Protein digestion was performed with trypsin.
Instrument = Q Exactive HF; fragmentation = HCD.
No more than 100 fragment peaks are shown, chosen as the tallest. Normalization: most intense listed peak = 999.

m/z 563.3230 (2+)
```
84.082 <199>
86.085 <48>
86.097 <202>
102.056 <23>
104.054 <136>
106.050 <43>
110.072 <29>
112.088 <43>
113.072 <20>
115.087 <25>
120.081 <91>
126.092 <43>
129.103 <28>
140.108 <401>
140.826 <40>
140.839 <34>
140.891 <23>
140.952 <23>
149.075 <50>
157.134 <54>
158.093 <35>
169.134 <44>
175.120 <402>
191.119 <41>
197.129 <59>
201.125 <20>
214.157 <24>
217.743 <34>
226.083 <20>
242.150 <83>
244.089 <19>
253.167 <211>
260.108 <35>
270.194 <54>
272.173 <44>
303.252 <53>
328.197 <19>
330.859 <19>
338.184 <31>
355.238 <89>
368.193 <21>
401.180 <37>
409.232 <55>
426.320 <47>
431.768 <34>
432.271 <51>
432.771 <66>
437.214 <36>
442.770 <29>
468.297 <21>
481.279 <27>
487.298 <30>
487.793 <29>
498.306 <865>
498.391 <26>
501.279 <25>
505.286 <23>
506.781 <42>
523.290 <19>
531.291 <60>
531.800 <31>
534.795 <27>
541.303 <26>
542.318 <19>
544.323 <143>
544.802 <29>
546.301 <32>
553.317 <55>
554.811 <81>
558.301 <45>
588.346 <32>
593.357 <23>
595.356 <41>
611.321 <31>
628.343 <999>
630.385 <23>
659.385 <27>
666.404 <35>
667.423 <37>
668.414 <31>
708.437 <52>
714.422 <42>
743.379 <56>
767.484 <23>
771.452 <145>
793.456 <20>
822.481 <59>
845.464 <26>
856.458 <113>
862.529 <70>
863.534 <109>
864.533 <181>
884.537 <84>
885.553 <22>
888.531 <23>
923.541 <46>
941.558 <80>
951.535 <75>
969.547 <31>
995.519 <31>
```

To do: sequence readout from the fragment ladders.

The precursor at m/z 563.3230, charge 2+, has a neutral mass of 1124.631 Da.

y ladder, starting at 19.018 for water plus a proton, read from the C-terminus:
y1 175.120: +156.102 = R
y 531.291: +356.171 = a gap, left open
y 628.343: +97.052 = P
y 743.379: +115.036 = D
y 856.458: +113.079 = L/I
MH+ exceeds the last y ion by 269.18, corresponding to maybe L/I + R; order not shown

b series, reading in from the N-terminus, initial value a proton (1.007):
b2 270.194: +269.187 = maybe L/I + R; order not shown
b4 498.306: +228.112 = maybe D + L/I, or E + V, or M + P; order not shown
b5 595.356: +97.050 = P
b6 708.437: +113.081 = L/I
b7 822.481: +114.044 = N
b8 951.535: +129.054 = E
Last b ion to whole peptide (MH+, less water): 156.09 = R

So far the sequence reads [gap 269.187]LDPLNER, with masses in place of the unread parts. L is written for L/I.

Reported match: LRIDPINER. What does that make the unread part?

- LR: calculated 269.185, observed 269.187
Its calculated mass is 1124.630 Da, and the precursor gives 1124.631.

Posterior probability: 99%
Ions assigned: y5 (628.343), b4 (498.306), y1 (175.120), b2-17 (253.167), L/I immonium (86.097), y7 (856.458), precursor-17(2+) (554.811), b8 (951.535), y4 (531.291), b7 (822.481), y6 (743.379), b2 (270.194), b6 (708.437), a8 (923.541), R-17 immonium (112.088), y8(2+) (506.781), b5 (595.356), y3-17 (401.180), y1-17 (158.093), y5-17 (611.321), y8-17 (995.519), b4-17 (481.279), E immonium (102.056)